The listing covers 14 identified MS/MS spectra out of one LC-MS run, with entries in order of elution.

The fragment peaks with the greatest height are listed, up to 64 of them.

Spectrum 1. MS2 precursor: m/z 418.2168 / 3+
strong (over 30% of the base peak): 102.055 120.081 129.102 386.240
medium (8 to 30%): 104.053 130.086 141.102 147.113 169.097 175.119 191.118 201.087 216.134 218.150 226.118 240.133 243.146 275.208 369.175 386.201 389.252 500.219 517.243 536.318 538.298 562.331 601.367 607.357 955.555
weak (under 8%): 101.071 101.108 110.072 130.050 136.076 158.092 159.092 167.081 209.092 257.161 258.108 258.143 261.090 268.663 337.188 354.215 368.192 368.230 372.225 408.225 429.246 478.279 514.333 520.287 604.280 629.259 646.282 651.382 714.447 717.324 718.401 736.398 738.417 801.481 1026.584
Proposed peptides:
- KQEMEAFNKK 0.99
Modified residues: none
Ion assignments:
- y1-H2O+, 129.102
- b2-H2O++, 120.081
- Imm-E, 102.055
- Imm-M, 104.053
- y1+, 147.113
- y4+, 536.318
- y5+, 607.357
- y1-NH3+, 130.086
- y3+, 389.252
- b4+, 517.243
- b2-NH3+, 240.133
- b3+, 386.201
- y2+, 275.208
- b3-NH3+, 369.175
- b4-NH3+, 500.219
- y6+, 736.398
- b5+, 646.282
- a1+, 101.108
- b5-NH3+, 629.259
- y3-NH3+, 372.225
- Imm-Q, 101.071
- b3-H2O+, 368.192
- b2+, 257.161
- y4++, 268.663
- b6+, 717.324

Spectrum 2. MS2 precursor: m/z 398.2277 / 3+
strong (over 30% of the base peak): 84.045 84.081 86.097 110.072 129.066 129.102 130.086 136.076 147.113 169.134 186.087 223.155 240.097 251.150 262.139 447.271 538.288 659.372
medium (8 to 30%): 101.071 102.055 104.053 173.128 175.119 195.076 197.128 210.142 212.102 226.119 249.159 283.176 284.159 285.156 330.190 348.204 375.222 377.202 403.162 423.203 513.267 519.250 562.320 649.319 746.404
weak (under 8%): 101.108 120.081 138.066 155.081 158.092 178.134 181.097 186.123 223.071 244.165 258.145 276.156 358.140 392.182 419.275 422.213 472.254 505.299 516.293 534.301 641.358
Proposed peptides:
- HLPVSPGKTEK 0.99
Modified residues: none
Ion assignments:
- b2+, 251.150
- Imm-H, 110.072
- y1-H2O+, 129.102
- a2+, 223.155
- Imm-K-NH3, 84.081
- Imm-L/I, 86.097
- y1+, 147.113
- y6+, 659.372
- b4+, 447.271
- y1-NH3+, 130.086
- Imm-E-H2O, 84.045
- int(PV-CO), 169.134
- y5+, 562.320
- y7+, 746.404
- Imm-E, 102.055
- y6++, 330.190
- y3+, 377.202
- int(PV), 197.128
- int(PVS), 284.159
- int(PGK), 283.176
- b3+, 348.204
- int(PGKTE), 513.267
- y2-H2O+, 258.145
- int(GK), 186.123
- b5-H2O+, 516.293
- y6-H2O+, 641.358
- int(PG), 155.081
- y2+, 276.156
- b5+, 534.301
- a4+, 419.275
- y4+, 505.299
- Imm-K, 101.108

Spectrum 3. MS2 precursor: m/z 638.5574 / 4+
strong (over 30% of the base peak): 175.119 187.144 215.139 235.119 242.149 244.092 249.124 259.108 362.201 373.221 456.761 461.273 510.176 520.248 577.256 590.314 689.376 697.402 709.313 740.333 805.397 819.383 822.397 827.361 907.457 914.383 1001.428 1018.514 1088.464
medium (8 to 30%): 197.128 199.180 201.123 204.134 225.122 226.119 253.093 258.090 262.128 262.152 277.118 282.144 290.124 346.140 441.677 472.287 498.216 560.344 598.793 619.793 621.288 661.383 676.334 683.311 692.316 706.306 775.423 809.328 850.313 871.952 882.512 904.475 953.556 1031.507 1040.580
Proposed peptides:
- ADLPC[Carbamidomethyl]HDPQDQPHSAGKPQVPTR 0.90
Modified residues: carbamidomethylation on C5
Ion assignments:
- y6+, 697.402
- y3+, 373.221
- y1+, 175.119
- y4+, 472.287
- y10+, 1040.580
- y8+, 882.512
- y16++, 871.952
- b7+, 809.328
- y9+, 953.556
- b3-H2O+, 282.144

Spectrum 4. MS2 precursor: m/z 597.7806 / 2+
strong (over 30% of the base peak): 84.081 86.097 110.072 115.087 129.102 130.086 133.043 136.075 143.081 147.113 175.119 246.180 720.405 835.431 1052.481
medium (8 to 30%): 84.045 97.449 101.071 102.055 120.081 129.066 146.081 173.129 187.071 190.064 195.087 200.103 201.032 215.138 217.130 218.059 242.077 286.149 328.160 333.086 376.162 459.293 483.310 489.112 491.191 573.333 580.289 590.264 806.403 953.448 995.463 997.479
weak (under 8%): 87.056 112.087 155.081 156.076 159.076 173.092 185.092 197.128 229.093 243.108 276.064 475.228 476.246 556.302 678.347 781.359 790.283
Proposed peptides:
- AAGC[Carbamidomethyl]DFNNVVK 0.99
Modified residues: carbamidomethylation on C4
Ion assignments:
- a2+, 115.087
- y7+, 835.431
- y1-H2O+, 129.102
- b2+, 143.081
- y1+, 147.113
- Imm-K-NH3, 84.081
- y9+, 1052.481
- y6+, 720.405
- y1-NH3+, 130.086
- Imm-C(cam), 133.043
- y2+, 246.180
- y5+, 573.333
- Imm-F, 120.081
- y8+, 995.463
- int(DFNN), 491.191
- y4+, 459.293
- b3+, 200.103
- int(NNV), 328.160
- int(FNN), 376.162
- int(GC[Carbamidomethyl]D), 333.086
- int(FNNV), 475.228
- Imm-N, 87.056

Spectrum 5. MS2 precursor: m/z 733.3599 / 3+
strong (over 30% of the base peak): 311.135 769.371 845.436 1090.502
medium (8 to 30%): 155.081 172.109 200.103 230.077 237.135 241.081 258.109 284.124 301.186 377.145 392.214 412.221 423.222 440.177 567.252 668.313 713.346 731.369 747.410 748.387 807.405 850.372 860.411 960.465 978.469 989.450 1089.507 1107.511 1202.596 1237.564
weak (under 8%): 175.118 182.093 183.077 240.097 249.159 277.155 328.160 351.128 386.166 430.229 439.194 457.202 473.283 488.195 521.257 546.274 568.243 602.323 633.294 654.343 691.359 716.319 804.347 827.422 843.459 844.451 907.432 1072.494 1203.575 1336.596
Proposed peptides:
- QAQEQPGEKLEDPGGLEGSTK 0.99
Modified residues: none
Ion assignments:
- y9+, 845.436
- b3-NH3+, 311.135
- b9-H2O+, 978.469
- y16++, 807.405
- b5-H2O+, 567.252
- y8+, 748.387
- int(PGEK), 412.221
- int(PG), 155.081
- y10+, 960.465
- int(QE), 258.109
- b4-NH3+, 440.177
- y4+, 392.214
- int(PGE), 284.124
- y11+, 1089.507
- b2+, 200.103
- y9++, 423.222
- y12+, 1202.596
- b8-H2O+, 850.372
- b12-H2O++, 668.313
- a2+, 172.109
- y9-H2O+, 827.422
- b2-H2O+, 182.093
- int(PGEKLE), 654.343
- y5+, 521.257
- b4-H2O+, 439.194
- b2-NH3+, 183.077
- int(QE-H2O), 240.097
- y7+, 691.359
- b10-H2O++, 546.274
- b5-NH3+, 568.243
- b12-NH3+, 1336.596
- b4+, 457.202
- int(QEQ), 386.166
- b3+, 328.160
- y11-NH3+, 1072.494

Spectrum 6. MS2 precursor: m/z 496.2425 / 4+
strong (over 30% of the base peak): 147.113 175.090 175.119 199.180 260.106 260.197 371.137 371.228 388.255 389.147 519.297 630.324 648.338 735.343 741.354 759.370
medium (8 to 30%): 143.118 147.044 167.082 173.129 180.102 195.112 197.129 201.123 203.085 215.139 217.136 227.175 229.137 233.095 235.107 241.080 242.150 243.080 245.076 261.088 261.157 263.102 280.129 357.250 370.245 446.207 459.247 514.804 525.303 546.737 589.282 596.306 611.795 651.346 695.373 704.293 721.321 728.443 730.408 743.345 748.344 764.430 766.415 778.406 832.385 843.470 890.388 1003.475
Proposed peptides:
- AMKDEEKMELQEMQLK picked at isotope +1 0.90
Modified residues: none
Ion assignments:
- y5+, 648.338
- y1+, 147.113
- y2+, 260.197
- a2+, 175.090
- y4+, 519.297
- y6-NH3+, 759.370
- y3-NH3+, 371.228
- int(QEM-H2O), 371.137
- int(QEM), 389.147
- y5-H2O+, 630.324
- y3+, 388.255
- b6+, 704.293
- y3-H2O+, 370.245
- b9++, 546.737
- b2+, 203.085
- b4+, 446.207
- b7+, 832.385

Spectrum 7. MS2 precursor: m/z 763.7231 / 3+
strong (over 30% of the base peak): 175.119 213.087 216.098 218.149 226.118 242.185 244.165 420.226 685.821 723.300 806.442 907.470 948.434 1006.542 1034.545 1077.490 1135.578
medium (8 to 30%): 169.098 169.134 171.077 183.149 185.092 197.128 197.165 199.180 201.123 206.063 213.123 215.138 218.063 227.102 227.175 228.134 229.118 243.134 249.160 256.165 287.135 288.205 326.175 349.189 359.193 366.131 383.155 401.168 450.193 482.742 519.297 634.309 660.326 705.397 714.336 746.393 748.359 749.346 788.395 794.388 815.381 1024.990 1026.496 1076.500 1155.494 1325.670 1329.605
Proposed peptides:
- IKVENQHDYQDITSVVAMAK 0.99
Modified residues: none
Ion assignments:
- y8+, 806.442
- y4+, 420.226
- y2+, 218.149
- y10+, 1034.545
- b11++, 685.821
- b2+, 242.185
- y2-NH3+, 201.123
- y7+, 705.397
- y12+, 1325.670
- b8++, 482.742
- y3+, 349.189
- y5+, 519.297

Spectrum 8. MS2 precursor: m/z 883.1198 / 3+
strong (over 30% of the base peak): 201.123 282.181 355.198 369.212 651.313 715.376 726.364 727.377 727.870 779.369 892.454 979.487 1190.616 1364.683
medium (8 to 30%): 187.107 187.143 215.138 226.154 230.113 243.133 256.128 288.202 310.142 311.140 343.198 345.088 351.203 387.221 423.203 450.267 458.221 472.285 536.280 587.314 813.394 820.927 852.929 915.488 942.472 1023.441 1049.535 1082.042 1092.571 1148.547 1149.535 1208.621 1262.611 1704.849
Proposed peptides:
- LSVSVTQLDPKEEELSLQDITM[Oxidation]R 0.90
Modified residues: oxidation on M22
Ion assignments:
- y6+, 779.369
- b4-H2O+, 369.212
- b2+, 201.123
- b3-H2O+, 282.181
- y7+, 892.454
- y5+, 651.313
- int(PKE), 355.198
- int(PKEEEL), 726.364
- y8+, 979.487
- y6-CH4SO+, 715.376
- y8-CH4SO+, 915.488
- y14+, 1704.849
- y3+, 423.203
- int(TQLD), 458.221
- y9+, 1092.571
- y4+, 536.280
- y14-CH4SO++, 820.927
- y5-CH4SO+, 587.314
- y14++, 852.929
- int(TQL), 343.198
- y4-CH4SO+, 472.285
- b4+, 387.221

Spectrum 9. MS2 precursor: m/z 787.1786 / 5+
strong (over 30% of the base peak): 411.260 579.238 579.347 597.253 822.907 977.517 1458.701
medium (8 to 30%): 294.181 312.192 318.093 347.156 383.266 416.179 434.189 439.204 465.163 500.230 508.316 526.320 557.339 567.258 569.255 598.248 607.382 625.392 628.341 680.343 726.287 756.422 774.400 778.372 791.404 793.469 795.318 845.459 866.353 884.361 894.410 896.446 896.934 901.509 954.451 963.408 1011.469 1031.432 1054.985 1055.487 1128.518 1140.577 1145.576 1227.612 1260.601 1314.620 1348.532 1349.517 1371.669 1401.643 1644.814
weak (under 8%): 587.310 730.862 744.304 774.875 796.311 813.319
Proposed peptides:
- TLPTLVPAPPSAEDESAFSDDFPSSLDEDSKEGGAKPK 0.90
Modified residues: none
Ion assignments:
- y16++, 822.907
- int(PTLVPA), 579.347
- int(PTLV), 411.260
- int(PPSAED), 597.253
- y20++ isotope, 1055.487
- b6+, 625.392
- b3+, 312.192
- int(SDD), 318.093
- b6-H2O+, 607.382
- b3-H2O+, 294.181
- y19++, 1011.469
- y20++, 1054.985
- y9+, 901.509
- b5-H2O+, 508.316
- int(FSDD), 465.163
- y11+, 1145.576
- y17++, 896.446
- y16+, 1644.814
- y12+, 1260.601
- b8+, 793.469
- b5+, 526.320
- y6+, 557.339
- y21++, 1128.518
- y14++, 730.862

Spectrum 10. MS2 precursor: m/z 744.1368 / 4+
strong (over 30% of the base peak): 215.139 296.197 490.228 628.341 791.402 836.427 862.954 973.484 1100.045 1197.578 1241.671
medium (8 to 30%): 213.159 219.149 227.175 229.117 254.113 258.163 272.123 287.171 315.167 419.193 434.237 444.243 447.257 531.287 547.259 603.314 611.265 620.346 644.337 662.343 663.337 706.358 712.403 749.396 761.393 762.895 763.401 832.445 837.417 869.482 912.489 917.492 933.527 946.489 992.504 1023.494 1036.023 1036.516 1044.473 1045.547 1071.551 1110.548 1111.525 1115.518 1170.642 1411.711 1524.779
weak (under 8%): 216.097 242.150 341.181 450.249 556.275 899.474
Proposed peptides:
- ITVFGSGIGASC[Carbamidomethyl]VSLLTLSHHSEGLFQR 0.99
Modified residues: carbamidomethylation on C12
Ion assignments:
- b3-H2O+, 296.197
- y8+, 973.484
- y7+, 836.427
- b2+, 215.139
- y20++, 1100.045
- y15++, 862.954
- y10+, 1197.578
- y12++, 706.358
- y12+, 1411.711
- b7+, 662.343
- y16++, 912.489
- y13++ isotope, 763.401
- y9+, 1110.548
- y13++, 762.895
- b9+, 832.445
- y5-NH3+, 603.314
- y17++, 992.504
- int(LL), 227.175
- y6+, 749.396
- y18++, 1036.023
- int(GSGI), 315.167
- y9-NH3++, 547.259
- y19++, 1071.551
- b7-H2O+, 644.337
- y13+, 1524.779
- y5+, 620.346
- y3+, 450.249
- int(GAS), 216.097
- int(IGA), 242.150

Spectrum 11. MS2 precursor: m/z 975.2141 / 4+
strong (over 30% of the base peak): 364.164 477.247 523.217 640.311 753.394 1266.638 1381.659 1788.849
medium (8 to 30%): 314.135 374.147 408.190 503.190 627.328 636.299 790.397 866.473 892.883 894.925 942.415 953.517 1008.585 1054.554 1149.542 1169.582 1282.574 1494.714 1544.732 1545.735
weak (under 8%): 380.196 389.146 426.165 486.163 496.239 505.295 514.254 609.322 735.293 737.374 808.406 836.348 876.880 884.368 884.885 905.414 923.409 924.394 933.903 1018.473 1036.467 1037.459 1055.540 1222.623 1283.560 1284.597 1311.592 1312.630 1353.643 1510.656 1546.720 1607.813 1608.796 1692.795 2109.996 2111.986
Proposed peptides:
- NMQEPIALHEM[Oxidation]DTSNGVLLPFYDPDTSIIYLC[Carbamidomethyl]GK 0.90
Modified residues: oxidation on M11 and carbamidomethylation on C32
Ion assignments:
- y11+, 1266.638
- int(PFYD), 523.217
- y15+, 1788.849
- y5+, 640.311
- y12+, 1381.659
- y6+, 753.394
- y3+, 364.164
- y4+, 477.247
- b3+, 374.147
- b16++, 892.883
- b4+, 503.190
- y13+ isotope, 1545.735
- y13+, 1544.732
- y9+, 1054.554
- int(PFY), 408.190
- int(PDT), 314.135
- y7+, 866.473
- y8+, 953.517
- y10+, 1169.582
- y15++, 894.925
- b17++, 942.415
- int(PDTSII), 627.328
- int(FYD), 426.165
- b19+, 2109.996
- int(PFYDPD), 735.293
- b17-NH3++, 933.903
- b16-NH3++, 884.368
- int(MQE), 389.146
- b4-NH3+, 486.163

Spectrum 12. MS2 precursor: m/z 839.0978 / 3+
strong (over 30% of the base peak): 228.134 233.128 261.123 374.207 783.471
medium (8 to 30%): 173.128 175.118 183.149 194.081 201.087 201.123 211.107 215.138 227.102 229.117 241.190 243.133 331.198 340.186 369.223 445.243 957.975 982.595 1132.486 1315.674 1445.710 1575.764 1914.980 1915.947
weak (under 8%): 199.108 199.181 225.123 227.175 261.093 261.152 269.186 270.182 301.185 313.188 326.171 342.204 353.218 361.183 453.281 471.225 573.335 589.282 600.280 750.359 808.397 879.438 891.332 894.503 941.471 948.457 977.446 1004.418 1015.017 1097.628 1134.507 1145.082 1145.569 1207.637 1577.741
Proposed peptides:
- VQPYLPELMEC[Carbamidomethyl]MLQPLKNPSK 0.90
Modified residues: carbamidomethylation on C11
Ion assignments:
- y7+, 783.471
- b2+, 228.134
- int(PYL), 374.207
- y3+, 331.198
- y16++, 957.975
- y4+, 445.243
- b2-NH3+, 211.107
- int(LPE), 340.186
- y11+, 1315.674
- y13+, 1575.764
- int(PLKN), 453.281
- y8-NH3+, 894.503
- y5+, 573.335
- y3-H2O+, 313.188
- b4-NH3+, 471.225

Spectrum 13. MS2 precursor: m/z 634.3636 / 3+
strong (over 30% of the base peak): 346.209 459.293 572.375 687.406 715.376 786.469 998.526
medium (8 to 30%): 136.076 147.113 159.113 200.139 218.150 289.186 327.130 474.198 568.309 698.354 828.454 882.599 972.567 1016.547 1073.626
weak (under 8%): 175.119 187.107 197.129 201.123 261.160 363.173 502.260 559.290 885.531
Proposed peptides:
- KLPNDFLTSVVDLIGAAK 0.99
Modified residues: none
Ion assignments:
- y8+, 786.469
- y7+, 687.406
- y4+, 346.209
- y6+, 572.375
- y5+, 459.293
- b6+, 715.376
- b9-H2O+, 998.526
- y2+, 218.150
- int(PNDF), 474.198
- b5+, 568.309
- y10+, 972.567
- b7+, 828.454
- y1+, 147.113
- int(PND), 327.130
- int(SV-CO), 159.113
- b9+, 1016.547
- y11+, 1073.626
- y3+, 289.186
- y2-H2O+, 200.139
- b6-NH3+, 698.354
- y9+, 885.531
- y2-NH3+, 201.123
- int(FL), 261.160
- int(SV), 187.107

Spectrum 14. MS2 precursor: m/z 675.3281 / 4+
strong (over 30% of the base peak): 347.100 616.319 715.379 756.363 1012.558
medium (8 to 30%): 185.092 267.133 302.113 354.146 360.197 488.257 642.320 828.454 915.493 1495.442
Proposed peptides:
- DAC[Carbamidomethyl]FTSLMNTLMTSLPSLVQQQGR 0.90
Modified residues: carbamidomethylation on C3
Ion assignments:
- y5+, 616.319
- y9+, 1012.558
- y6+, 715.379
- b3+, 347.100
- y4+, 488.257
- y8+, 915.493
- y3+, 360.197
- y7+, 828.454
- int(PS), 185.092

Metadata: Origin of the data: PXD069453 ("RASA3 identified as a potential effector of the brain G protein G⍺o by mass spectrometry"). Biological source: Mus musculus. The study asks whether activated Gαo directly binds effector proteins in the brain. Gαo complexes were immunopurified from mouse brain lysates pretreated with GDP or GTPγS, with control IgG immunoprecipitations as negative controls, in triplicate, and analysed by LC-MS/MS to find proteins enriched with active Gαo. Recorded for this sample: material: whole brain lysate immunoprecipitate; treatment: anti-Gαo IP, GDP; dose: 100 µM nucleotide; extract: gel plug in-gel tryptic digest. The proteins underwent trypsin digestion. MS/MS acquired on Q Exactive Plus.